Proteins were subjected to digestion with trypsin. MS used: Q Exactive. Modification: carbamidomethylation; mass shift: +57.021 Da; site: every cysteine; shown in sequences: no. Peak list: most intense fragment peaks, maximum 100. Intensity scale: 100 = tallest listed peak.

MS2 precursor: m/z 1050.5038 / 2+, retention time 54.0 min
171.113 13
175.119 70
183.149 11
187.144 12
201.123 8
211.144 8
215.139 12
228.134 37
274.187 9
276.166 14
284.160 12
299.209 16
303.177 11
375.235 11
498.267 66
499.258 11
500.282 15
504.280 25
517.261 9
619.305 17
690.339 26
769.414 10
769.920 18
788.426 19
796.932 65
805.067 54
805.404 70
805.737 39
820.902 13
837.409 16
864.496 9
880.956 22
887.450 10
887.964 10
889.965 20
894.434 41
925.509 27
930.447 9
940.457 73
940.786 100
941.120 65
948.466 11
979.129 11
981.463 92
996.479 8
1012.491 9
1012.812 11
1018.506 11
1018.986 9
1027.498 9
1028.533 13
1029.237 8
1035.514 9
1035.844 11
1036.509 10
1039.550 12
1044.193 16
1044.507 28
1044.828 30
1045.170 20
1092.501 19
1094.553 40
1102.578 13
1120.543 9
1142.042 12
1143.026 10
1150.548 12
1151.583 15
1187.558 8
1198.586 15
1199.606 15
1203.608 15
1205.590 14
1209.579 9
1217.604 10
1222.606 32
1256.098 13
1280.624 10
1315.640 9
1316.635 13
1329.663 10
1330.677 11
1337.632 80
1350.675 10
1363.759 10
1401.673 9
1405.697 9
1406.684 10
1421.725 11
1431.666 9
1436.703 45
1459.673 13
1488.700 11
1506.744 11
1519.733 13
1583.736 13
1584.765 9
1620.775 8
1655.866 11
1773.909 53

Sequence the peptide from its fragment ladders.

The precursor ion (m/z 1050.5038, charge 2+) has a neutral mass of 2098.993 Da.

y ions, from the C-terminus, starting at water plus a proton (19.018):
y1 175.119: +156.101 = R
y2 276.166: +101.047 = T
y3 375.235: +99.069 = V
y4 504.280: +129.045 = E
y5 619.305: +115.025 = D
y6 690.339: +71.034 = A
y7 837.409: +147.070 = F
y8 894.434: +57.025 = G
y9 981.463: +87.029 = S
y10 1094.553: +113.090 = L/I
y11 1222.606: +128.053 = Q
y12 1337.632: +115.026 = D
y13 1436.703: +99.071 = V
y14 1583.736: +147.033 = M(+15.99)
Remaining mass between the last y ion and MH+: 516.26 = an unread stretch

Partial sequence: <gap 516.26>M[+15.9949]VDQLSGFADEVTR. Each L may be isoleucine.

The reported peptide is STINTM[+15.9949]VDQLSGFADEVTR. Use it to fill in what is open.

STINT accounts for the 516.26 gap (calc. 516.254).
The whole peptide comes to 2098.984 Da, against 2098.993 measured.

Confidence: 99%
Interpreted peaks:
  175.119 y1
  276.166 y2
  284.160 b3-H2O
  375.235 y3
  504.280 y4
  517.261 b5
  619.305 y5
  690.339 y6
  837.409 y7
  894.434 y8
  981.463 y9
  1018.506 parent-CH4SO^2
  1094.553 y10
  1205.590 y11-NH3
  1222.606 y11
  1337.632 y12
  1436.703 y13
  1519.733 y14-CH4SO
  1583.736 y14